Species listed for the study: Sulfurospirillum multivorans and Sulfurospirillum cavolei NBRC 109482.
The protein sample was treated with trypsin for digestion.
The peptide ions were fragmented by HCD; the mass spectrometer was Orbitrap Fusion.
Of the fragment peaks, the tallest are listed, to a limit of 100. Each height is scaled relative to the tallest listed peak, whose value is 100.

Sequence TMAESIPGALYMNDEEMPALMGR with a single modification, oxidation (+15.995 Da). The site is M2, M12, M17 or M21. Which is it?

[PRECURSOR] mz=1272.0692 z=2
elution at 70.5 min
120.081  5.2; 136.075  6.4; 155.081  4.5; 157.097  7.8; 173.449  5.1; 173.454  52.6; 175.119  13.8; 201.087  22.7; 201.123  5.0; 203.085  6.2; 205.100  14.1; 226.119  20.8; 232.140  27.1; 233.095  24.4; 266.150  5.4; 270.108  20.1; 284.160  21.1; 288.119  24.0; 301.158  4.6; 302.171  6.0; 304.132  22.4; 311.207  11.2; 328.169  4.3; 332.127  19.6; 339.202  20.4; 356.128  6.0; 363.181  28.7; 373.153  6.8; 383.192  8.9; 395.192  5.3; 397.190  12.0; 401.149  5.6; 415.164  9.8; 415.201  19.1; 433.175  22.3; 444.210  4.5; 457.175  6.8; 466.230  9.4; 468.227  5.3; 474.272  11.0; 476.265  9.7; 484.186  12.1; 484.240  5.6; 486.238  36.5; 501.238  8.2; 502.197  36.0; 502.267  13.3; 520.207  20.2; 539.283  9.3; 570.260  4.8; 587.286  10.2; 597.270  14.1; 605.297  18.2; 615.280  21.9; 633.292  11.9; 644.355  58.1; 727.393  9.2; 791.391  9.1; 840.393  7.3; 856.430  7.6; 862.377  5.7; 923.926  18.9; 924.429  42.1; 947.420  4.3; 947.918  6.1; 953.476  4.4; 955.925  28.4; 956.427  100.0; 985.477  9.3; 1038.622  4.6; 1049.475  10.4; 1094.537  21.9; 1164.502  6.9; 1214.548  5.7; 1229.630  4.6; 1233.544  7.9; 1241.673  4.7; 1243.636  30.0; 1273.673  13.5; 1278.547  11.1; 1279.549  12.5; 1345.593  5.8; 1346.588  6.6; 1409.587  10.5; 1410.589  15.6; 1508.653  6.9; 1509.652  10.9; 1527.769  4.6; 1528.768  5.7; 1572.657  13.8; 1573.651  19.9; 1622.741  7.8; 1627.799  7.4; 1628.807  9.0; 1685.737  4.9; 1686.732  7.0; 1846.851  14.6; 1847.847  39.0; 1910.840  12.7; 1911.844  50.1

M17 carries the modification: TMAESIPGALYMNDEEM[+15.9949]PALMGR. Compatible with y(3) at 363.181, y(4) at 476.265 and y(6) at 644.355: M17. Not compatible: M21. Localization to M17 is in line with y(7) at 791.391, y(9) at 1049.475 and y(11) at 1278.547; localization to M12 is not. Ion(s) b(2) at 233.095, b(3) at 304.132 and y(17)++ at 955.925: match for M17, no match for M2.

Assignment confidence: very strong, 99%
Annotated peaks:
ion	m/z
y(1)	175.119
y(2)	232.140
y(3)	363.181
y(4)	476.265
y(6)	644.355
y(7)	791.391
y(9)	1049.475
y(10)	1164.502
y(11)	1278.547
y(12)	1409.587
y(13)	1572.657
y(14)	1685.737
y(17)	1910.840
y(17)++	955.925
b(2)	233.095
b(3)	304.132
b(4)	433.175
b(5)	520.207
b(6)	633.292
y(7)-CH4SO	727.393
y(8)-CH4SO	856.430
y(9)-CH4SO	985.477
y(11)-CH4SO	1214.548
y(12)-CH4SO	1345.593
y(13)-CH4SO	1508.653
y(17)-CH4SO	1846.851
y(17)-CH4SO++	923.926
y(17)-NH3++	947.420
b(4)-H2O	415.164
b(5)-H2O	502.197
b(6)-H2O	615.280
b(9)-H2O	840.393
b(10)-H2O	953.476
a(2)	205.100
a(6)	605.297
int PGA	226.119
int AES-H2O	270.108
int AES	288.119
int MAE	332.127
int IPGA	339.202
int PGALY	502.267
imm(Y)	136.075
y(17)-NH3++ isotope	947.918
y(11) isotope	1279.549
y(12)-CH4SO isotope	1346.588
y(12) isotope	1410.589
y(13)-CH4SO isotope	1509.652
y(13) isotope	1573.651
y(14) isotope	1686.732